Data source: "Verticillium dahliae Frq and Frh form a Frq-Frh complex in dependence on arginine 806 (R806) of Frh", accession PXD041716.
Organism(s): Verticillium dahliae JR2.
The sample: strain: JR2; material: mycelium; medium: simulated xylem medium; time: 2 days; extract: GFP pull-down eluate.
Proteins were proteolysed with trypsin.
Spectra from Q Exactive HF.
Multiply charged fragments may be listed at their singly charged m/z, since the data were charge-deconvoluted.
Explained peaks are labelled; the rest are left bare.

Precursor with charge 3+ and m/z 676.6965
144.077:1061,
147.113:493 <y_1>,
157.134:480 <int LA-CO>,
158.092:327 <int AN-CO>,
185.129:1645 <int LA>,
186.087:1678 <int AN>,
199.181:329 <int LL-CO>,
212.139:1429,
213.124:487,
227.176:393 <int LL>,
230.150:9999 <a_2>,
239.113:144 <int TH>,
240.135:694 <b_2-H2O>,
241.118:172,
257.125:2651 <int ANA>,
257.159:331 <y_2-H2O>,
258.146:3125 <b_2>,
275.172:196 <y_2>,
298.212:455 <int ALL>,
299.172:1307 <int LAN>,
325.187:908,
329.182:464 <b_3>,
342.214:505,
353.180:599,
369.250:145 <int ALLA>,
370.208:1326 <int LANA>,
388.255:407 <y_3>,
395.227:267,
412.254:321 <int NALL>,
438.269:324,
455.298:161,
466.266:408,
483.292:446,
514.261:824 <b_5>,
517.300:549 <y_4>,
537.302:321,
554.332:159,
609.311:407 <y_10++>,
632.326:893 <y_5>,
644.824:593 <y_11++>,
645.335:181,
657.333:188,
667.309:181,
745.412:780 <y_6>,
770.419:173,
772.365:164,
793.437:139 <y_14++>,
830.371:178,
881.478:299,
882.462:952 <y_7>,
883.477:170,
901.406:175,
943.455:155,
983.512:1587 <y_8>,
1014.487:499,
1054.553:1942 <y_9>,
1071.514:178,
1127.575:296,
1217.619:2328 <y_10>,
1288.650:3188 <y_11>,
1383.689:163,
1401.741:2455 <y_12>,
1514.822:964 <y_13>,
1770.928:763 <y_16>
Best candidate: [Carbamidomethyl]-SLANALLAYATHIDELQK
Match confidence: moderate